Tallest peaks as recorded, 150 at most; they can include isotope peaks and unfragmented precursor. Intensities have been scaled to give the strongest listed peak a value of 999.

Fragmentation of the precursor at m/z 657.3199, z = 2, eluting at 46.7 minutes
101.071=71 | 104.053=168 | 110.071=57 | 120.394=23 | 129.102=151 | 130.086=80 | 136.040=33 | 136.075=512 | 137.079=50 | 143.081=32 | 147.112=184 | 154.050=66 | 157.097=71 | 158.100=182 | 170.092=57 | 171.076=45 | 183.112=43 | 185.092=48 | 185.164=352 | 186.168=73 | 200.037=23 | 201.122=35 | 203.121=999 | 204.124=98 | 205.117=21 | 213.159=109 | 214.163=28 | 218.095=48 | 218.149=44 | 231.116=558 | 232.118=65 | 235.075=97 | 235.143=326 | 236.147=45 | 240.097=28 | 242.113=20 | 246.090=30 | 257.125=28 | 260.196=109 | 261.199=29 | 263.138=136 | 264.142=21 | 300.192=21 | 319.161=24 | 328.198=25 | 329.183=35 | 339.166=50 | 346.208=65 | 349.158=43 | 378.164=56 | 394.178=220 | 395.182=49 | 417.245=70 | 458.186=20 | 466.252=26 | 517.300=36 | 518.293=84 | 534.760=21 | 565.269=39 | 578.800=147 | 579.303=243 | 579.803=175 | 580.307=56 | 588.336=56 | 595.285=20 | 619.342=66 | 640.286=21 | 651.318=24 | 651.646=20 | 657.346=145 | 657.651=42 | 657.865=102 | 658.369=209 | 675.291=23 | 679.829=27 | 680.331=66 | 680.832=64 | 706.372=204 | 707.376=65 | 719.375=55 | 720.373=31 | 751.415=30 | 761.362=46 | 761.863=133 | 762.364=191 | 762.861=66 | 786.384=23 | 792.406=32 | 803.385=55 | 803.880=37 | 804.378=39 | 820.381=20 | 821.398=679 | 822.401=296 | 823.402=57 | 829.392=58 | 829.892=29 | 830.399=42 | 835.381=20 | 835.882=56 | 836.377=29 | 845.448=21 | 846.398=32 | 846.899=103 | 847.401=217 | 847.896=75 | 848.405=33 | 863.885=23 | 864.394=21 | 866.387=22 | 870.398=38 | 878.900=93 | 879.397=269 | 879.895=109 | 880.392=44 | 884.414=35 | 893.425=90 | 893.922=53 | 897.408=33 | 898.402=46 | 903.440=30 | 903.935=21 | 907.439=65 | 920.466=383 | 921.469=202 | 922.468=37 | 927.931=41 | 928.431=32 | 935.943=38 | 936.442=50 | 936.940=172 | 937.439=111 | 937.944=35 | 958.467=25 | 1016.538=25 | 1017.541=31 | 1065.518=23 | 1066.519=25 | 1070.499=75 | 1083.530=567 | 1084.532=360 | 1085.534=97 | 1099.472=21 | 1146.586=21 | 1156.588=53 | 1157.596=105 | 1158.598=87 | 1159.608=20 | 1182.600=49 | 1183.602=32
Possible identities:
1. MVYVDSTTAQAK, 99%
Chemical formula: C56H92N14O20S | Calculated mass: 1312.6333 Da | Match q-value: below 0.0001 | Measured neutral mass: 1312.625 Da | Order not shown by the fragments: none
Labelled peaks:
y1: 147.112
y2: 218.149
y3: 346.208
y4: 417.245
y5: 518.293
y6: 619.342
y7: 706.372
y8: 821.398
y9: 920.466
y10: 1083.530
y11: 1182.600
b2: 231.116
b3: 394.178
b8: 897.408
y1-H2O: 129.102
y1-NH3: 130.086
y2-NH3: 201.122
y3-H2O: 328.198
y3-NH3: 329.183
y8-H2O: 803.385
y9-NH3: 903.440
y10-H2O: 1065.518
b8-H2O: 879.397
a2: 203.121
int(VY-CO): 235.143
int(VY): 263.138
int(YVD): 378.164
imm(Q): 101.071
imm(M): 104.053
imm(Y): 136.075
imm(Y)+i: 137.079
a2+i: 204.124
b2+i: 232.118
int(VY-CO)+i: 236.147
int(VY)+i: 264.142
b3+i: 395.182
y7+i: 707.376
y8+i: 822.401
y8+2i: 823.402
y9+i: 921.469
y9+2i: 922.468
y10-H2O+i: 1066.519
y10+i: 1084.532
y10+2i: 1085.534
y11+i: 1183.602

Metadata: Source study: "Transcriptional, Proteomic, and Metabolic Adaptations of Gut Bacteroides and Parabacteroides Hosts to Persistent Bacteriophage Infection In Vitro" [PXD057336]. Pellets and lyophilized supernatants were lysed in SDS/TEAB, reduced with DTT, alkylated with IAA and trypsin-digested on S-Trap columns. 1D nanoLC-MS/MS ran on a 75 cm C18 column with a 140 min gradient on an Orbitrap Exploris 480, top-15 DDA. Digestion enzyme: trypsin. Run on Orbitrap Exploris 480, fragmented with HCD.